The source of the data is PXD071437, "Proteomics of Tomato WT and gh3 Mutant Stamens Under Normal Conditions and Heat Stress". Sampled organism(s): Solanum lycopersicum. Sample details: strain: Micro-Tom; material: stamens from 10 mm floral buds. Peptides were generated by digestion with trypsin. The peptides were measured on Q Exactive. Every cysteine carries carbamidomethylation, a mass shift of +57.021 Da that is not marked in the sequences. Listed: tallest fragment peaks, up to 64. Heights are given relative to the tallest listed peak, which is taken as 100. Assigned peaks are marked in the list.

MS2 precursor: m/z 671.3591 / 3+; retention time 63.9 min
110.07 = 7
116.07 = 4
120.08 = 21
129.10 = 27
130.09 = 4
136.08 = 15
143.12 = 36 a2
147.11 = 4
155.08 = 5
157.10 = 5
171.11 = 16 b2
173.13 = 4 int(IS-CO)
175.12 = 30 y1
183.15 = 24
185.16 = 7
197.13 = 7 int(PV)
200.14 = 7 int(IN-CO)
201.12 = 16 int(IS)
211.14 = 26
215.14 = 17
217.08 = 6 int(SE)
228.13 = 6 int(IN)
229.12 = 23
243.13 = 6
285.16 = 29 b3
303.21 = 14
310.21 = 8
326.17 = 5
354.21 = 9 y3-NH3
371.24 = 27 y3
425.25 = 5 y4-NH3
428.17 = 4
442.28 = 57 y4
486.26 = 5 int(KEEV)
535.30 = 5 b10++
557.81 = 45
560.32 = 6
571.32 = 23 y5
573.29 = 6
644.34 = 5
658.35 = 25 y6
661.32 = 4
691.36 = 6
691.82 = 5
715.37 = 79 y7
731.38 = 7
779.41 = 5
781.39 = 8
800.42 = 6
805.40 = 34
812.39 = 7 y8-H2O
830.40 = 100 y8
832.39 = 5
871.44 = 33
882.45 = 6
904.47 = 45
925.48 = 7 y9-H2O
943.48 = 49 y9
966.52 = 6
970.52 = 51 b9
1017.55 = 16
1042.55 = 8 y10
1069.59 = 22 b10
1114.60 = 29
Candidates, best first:
1. GINISKEEVVLDGSEAPVR	confident, 99%
Mods: none
Mass error: -1.5 ppm
Matched intensity: 56%
Backbone bonds with an ion: 11 of 18
Protein: Tripeptidyl-peptidase II galactose-binding domain-containing protein (A0A3Q7FHB5)
Protein's organism: Solanum lycopersicum
Measured neutral mass: 2011.055 Da
Probably mixed in: VEPLVNMGQISR, charge 2, m/z 671.86; its peaks: 229.12 (b2) | 326.17 (b3) | 805.40 (y7) | 904.47 (y8) | 1017.55 (y9) | 1114.60 (y10)